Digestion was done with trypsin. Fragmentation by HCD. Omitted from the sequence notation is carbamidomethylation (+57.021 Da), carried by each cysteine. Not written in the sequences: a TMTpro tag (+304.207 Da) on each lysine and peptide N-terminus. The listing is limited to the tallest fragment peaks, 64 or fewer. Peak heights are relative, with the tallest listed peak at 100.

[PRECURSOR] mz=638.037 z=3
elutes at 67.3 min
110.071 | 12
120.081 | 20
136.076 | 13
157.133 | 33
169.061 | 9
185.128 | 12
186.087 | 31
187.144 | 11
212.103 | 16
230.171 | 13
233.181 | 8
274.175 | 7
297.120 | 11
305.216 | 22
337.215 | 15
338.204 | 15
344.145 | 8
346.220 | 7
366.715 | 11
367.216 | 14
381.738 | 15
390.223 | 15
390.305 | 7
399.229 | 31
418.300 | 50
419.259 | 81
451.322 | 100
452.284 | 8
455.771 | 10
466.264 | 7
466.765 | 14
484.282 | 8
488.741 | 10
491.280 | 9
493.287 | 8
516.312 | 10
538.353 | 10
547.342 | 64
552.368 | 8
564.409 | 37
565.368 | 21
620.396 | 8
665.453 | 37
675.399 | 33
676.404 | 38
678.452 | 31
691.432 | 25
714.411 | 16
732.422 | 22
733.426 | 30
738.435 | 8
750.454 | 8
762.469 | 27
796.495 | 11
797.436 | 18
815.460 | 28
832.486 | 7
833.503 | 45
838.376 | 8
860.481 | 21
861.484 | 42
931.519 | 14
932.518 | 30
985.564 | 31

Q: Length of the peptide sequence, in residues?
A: 12 residues in total.

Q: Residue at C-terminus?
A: That is lysine (K).

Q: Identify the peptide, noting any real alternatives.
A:
  NPPTTIGMMTLK: secure

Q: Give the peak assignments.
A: y1 = 451.322, y2 = 564.409, y3 = 665.453, y4 = 796.495, b1 = 419.259, b2 = 516.312, b4 = 714.411, b5 = 815.460, b7 = 985.564, whole tag = 305.216

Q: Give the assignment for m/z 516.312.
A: Peak m/z 516.312 -> b2: the first 2 residues (NP), charge 1+.

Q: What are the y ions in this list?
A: y1, y2, y3 and y4.

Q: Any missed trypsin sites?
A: No site was missed.